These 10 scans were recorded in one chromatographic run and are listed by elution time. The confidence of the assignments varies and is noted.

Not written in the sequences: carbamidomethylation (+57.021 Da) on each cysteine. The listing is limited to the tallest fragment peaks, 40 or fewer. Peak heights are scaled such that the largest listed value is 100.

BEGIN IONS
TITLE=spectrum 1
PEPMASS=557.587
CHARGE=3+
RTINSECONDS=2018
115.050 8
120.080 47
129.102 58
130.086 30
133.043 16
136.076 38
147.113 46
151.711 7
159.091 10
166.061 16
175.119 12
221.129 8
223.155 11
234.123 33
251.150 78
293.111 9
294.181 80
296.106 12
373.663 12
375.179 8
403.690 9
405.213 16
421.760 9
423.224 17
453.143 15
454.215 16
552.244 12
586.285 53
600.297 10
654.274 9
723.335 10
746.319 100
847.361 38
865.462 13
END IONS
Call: LHK(gg)DN(deam)TTCYEFK
Conf.: very likely
Bonds covered: 8 of 11
Species: Mus musculus
Peak labels: {"147.113": "y1+ +K", "294.181": "y2+ +F", "423.224": "y3+ +E", "586.285": "y4+ +Y", "746.319": "y5+ +C", "373.663": "y5++", "847.361": "y6+ +T", "251.150": "b2+ +LH", "723.335": "b5+ +K(gg)DN(deam)", "129.102": "y1-H2O+", "130.086": "y1-NH3+", "405.213": "y3-H2O+", "403.690": "b6-H2O++", "454.215": "b7-H2O++", "223.155": "a2+", "293.111": "internal YE", "453.143": "internal CYE", "120.080": "F immonium", "133.043": "C(cam) immonium", "136.076": "Y immonium"}

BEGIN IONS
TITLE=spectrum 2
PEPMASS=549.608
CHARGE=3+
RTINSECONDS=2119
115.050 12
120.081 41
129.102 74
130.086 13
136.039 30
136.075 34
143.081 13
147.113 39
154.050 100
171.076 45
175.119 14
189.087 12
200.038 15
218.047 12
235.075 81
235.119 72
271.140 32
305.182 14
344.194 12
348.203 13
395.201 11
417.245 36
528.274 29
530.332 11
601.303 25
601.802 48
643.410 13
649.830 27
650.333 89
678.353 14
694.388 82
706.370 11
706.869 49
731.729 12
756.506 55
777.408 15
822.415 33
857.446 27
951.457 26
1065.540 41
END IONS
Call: SM(ox)IPHLESGMK(gg)SAK with an M+1 precursor
Conf.: near certain
Bonds covered: 7 of 13
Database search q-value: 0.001
Species: Mus musculus
Peak labels: {"147.113": "y1+ +K", "305.182": "y3+ +SA", "822.415": "y7+", "951.457": "y8+ +E", "601.303": "y10++ +HL", "649.830": "y11++ +P", "706.370": "y12++ +I", "235.075": "b2+ +SM(ox)", "129.102": "y1-H2O+", "130.086": "y1-NH3+", "171.076": "b2-CH4SO+", "348.203": "internal IPH", "601.802": "y10++ isotope", "650.333": "y11++ isotope", "706.869": "y12++ isotope"}

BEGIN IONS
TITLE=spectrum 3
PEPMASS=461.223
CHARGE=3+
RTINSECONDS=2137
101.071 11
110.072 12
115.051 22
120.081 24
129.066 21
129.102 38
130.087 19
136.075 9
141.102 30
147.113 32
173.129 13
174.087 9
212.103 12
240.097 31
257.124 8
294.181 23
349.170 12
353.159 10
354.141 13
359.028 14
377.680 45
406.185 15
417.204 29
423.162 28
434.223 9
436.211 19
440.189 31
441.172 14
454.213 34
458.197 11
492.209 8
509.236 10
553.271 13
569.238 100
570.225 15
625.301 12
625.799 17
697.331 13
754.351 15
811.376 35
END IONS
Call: QQNSLK(gg)DCFK
Conf.: near certain
Bonds covered: 7 of 9
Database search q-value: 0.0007
Species: Mus musculus
Peak labels: {"147.113": "y1+ +K", "294.181": "y2+ +F", "454.213": "y3+ +C", "569.238": "y4+ +D", "811.376": "y5+ +K(gg)", "257.124": "b2+ +QQ", "458.197": "b4+ +NS", "129.102": "y1-H2O+", "130.087": "y1-NH3+", "240.097": "b2-NH3+", "353.159": "b3-H2O+", "354.141": "b3-NH3+", "440.189": "b4-H2O+", "441.172": "b4-NH3+", "553.271": "b5-H2O+", "101.071": "a1+", "120.081": "F immonium"}

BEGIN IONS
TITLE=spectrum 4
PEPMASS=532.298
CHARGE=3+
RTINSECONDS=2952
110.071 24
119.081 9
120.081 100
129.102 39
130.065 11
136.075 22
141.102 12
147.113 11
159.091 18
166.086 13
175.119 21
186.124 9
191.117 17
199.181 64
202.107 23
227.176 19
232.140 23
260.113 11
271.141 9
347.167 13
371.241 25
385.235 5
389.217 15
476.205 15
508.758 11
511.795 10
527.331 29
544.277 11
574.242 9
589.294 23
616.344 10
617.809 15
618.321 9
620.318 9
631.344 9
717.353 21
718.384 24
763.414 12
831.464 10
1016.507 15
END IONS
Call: KITSWFLSK(gg)GQGK with an M+1 precursor
Conf.: near certain
Bonds covered: 6 of 12
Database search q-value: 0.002
Species: Mus musculus
Peak labels: {"147.113": "y1+ +K", "389.217": "y4+ +GQG", "631.344": "y5+ +K(gg)", "718.384": "y6+ +S", "831.464": "y7+ +L", "616.344": "b5+", "763.414": "b6+ +F", "129.102": "y1-H2O+", "186.124": "y2-H2O+", "617.809": "y10-NH3++", "120.081": "F immonium", "159.091": "W immonium"}

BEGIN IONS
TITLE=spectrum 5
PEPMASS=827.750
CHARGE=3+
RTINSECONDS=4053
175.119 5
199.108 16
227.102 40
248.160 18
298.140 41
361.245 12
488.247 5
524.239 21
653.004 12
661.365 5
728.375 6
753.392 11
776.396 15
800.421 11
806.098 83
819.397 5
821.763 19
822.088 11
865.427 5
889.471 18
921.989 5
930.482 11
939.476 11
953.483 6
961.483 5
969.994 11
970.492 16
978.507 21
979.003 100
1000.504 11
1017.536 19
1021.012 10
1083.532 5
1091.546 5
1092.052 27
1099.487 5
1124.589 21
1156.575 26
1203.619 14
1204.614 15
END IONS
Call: APEPEPPTTNK(gg)WQLDNWLTK with an M+2 precursor
Conf.: near certain
Bonds covered: 11 of 19
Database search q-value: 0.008
Species: Mus musculus
Peak labels: {"248.160": "y2+ +TK", "361.245": "y3+ +L", "661.365": "y5+ +NW", "776.396": "y6+ +D", "889.471": "y7+ +L", "1017.536": "y8+ +Q", "1203.619": "y9+ +W", "978.507": "y15++", "1091.546": "y17++ +PE", "1204.614": "y19++ +PE", "298.140": "b3+ +APE", "524.239": "b5+ +PE", "819.397": "b8+ +PPT", "1000.504": "y8-NH3+", "969.994": "y15-NH3++", "753.392": "internal PPTTNK(gg)", "970.492": "y15-NH3++ isotope", "979.003": "y15++ isotope", "1092.052": "y17++ isotope"}

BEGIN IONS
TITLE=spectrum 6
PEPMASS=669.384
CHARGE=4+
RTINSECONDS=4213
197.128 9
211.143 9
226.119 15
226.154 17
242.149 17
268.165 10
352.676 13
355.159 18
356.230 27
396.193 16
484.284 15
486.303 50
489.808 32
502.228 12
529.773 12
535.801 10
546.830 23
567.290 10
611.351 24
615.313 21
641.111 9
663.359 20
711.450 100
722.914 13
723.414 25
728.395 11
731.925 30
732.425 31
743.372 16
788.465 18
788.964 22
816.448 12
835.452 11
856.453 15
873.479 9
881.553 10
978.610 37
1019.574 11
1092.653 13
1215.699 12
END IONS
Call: LPQEFLQK(gg)LQLENPGLPKPLTR with an M+1 precursor
Conf.: near certain
Bonds covered: 12 of 21
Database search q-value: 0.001
Species: Mus musculus
Peak labels: {"486.303": "y4+", "711.450": "y6+ +PK", "356.230": "y6++", "881.553": "y8+ +GL", "978.610": "y9+ +P", "489.808": "y9++", "1092.653": "y10+ +N", "546.830": "y10++", "611.351": "y11++ +E", "731.925": "y13++ +QL", "788.465": "y14++ +L", "211.143": "b2+ +LP", "615.313": "b5+ +QEF", "728.395": "b6+ +L", "856.453": "b7+ +Q", "722.914": "y13-H2O++", "723.414": "y13-NH3++", "226.119": "internal PQ", "226.154": "internal PK", "242.149": "internal LQ", "268.165": "internal PGL", "355.159": "internal PQE", "484.284": "internal LQK(gg)", "502.228": "internal PQEF", "743.372": "internal PQEFLQ", "732.425": "y13++ isotope", "788.964": "y14++ isotope"}

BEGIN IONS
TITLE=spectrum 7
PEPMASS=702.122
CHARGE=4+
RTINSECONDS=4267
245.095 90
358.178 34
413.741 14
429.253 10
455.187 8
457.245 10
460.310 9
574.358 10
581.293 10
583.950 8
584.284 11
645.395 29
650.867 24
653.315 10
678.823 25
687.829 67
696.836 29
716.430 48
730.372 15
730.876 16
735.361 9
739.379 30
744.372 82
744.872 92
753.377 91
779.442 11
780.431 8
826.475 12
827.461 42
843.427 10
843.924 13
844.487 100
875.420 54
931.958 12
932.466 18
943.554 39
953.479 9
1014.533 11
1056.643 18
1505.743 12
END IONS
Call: KAVAW(diox)LHDHAGSSIPM(ox)LVQAANSLLK
Conf.: long shot
Peak labels: {"460.310": "y4+", "574.358": "y5+ +N", "645.395": "y6+ +A", "716.430": "y7+ +A", "844.487": "y8+ +Q", "943.554": "y9+ +V", "1056.643": "y10+ +L", "650.867": "y12++ +PM(ox)", "953.479": "b8+", "581.293": "b10++ +HA", "653.315": "b12++ +GS", "696.836": "b13++ +S", "1505.743": "b14+ +I", "753.377": "b14++", "875.420": "b16++ +PM(ox)", "583.950": "b16+++", "931.958": "b17++ +L", "826.475": "y8-H2O+", "827.461": "y8-NH3+", "413.741": "y8-H2O++", "687.829": "b13-H2O++", "744.372": "b14-H2O++", "245.095": "internal PM(ox)", "358.178": "internal IPM(ox)", "457.245": "internal PM(ox)LV", "584.284": "b16+++ isotope", "744.872": "b14-H2O++ isotope", "932.466": "b17++ isotope"}

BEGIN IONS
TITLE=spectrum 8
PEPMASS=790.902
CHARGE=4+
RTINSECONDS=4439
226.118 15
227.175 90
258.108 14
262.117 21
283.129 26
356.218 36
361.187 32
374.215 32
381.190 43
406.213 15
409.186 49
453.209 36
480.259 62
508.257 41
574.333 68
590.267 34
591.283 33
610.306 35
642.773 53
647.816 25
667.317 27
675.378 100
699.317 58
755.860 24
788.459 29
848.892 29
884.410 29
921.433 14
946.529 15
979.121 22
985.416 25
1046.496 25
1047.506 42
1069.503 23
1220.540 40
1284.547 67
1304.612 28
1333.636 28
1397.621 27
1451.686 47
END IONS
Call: SLEEGRDFIQEFPK(gg)STAYSALTSIAQR with an M+2 precursor
Conf.: very likely
Bonds covered: 8 of 26
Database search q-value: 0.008
Species: Mus musculus
Peak labels: {"374.215": "y3+ +AQR", "574.333": "y5+ +SI", "675.378": "y6+ +T", "788.459": "y7+ +L", "946.529": "y9+ +SA", "1047.506": "b9+", "1304.612": "b11+ +QE", "1451.686": "b12+ +F"}

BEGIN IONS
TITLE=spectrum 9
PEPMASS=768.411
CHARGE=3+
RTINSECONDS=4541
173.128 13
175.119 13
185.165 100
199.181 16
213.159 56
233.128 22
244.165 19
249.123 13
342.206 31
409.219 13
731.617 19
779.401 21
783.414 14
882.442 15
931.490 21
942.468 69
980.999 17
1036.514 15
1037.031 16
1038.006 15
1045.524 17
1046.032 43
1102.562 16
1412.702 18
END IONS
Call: VLEVVNHVDK(gg)LYQELSFR with an M+1 precursor
Conf.: very likely
Bonds covered: 8 of 17
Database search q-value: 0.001
Species: Mus musculus
Peak labels: {"175.119": "y1+ +R", "409.219": "y3+ +SF", "779.401": "y6+ +QEL", "942.468": "y7+ +Y", "1412.702": "y10+ +DK(gg)L", "931.490": "y14++", "980.999": "y15++ +V", "1045.524": "y16++ +E", "213.159": "b2+ +VL", "342.206": "b3+ +E", "1036.514": "y16-H2O++", "1037.031": "y16-NH3++", "882.442": "b14-NH3++", "185.165": "a2+", "1046.032": "y16++ isotope"}

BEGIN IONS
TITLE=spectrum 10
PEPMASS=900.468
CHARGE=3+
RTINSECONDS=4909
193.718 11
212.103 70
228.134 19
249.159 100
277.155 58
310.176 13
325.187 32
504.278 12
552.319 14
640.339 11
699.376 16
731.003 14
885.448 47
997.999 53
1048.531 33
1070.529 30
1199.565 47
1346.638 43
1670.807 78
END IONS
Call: YILNVTPNLPNLFENAGEFK(gg)YK with an M+1 precursor
Conf.: near certain
Bonds covered: 12 of 21
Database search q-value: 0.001
Species: Mus musculus
Peak labels: {"310.176": "y2+ +YK", "552.319": "y3+ +K(gg)", "699.376": "y4+ +F", "885.448": "y6+ +GE", "1070.529": "y8+ +NA", "1199.565": "y9+ +E", "1346.638": "y10+ +F", "1670.807": "y13+ +PNL", "997.999": "y16++ +PNL", "1048.531": "y17++ +T", "277.155": "b2+ +YI", "504.278": "b4+ +LN", "249.159": "a2+", "212.103": "internal PN", "228.134": "internal LN", "325.187": "internal PNL"}

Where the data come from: Taxon: Mus musculus. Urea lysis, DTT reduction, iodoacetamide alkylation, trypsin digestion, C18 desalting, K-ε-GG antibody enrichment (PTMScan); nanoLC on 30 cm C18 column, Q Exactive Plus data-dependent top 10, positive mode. Sample conditions: material: macrophages; treatment: interleukin-4; extract: K-ε-GG ubiquitin remnant peptide enrichment. Protein digestion was performed with trypsin. Fragmentation technique: HCD.